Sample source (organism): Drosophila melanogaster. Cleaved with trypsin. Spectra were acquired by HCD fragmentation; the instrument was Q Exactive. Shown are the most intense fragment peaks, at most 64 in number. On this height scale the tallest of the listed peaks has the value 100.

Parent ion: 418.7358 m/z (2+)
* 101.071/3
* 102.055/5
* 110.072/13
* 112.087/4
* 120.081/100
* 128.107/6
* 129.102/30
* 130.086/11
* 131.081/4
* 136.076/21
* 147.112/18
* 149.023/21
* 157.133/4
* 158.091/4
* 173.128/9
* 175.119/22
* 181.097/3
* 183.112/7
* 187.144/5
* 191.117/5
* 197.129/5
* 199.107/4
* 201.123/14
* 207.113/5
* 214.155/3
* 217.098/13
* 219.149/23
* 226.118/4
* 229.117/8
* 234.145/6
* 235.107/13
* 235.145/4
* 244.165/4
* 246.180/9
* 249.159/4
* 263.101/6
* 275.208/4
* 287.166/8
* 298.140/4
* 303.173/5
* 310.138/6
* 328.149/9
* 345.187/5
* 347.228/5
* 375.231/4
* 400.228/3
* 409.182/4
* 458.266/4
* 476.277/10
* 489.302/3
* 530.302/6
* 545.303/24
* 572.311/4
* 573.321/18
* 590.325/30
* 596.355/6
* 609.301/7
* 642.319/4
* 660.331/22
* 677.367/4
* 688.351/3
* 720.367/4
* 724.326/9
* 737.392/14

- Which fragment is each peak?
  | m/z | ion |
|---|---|
| 175.119 | y1+ +R |
| 375.231 | y3+ +SI |
| 476.277 | y4+ +T |
| 590.325 | y5+ +N |
| 737.392 | y6+ +F |
| 158.091 | y1-NH3+ |
| 458.266 | y4-H2O+ |
| 572.311 | y5-H2O+ |
| 720.367 | y6-NH3+ |
| 219.149 | a2+ |
| 112.087 | R-NH3 immonium |
| 120.081 | F immonium |

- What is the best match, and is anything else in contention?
  VFNTSIR
Confidence: high, 99%
Other possibilities: none close

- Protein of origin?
  RNA polymerase I subunit F (Polr1F, Q9VM72), residues 130 to 136.

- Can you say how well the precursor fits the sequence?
  Using the theoretical m/z of 418.7349, one obtains an error of +2.2 ppm.

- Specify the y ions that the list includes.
  y1, y3, y4, y5 and y6.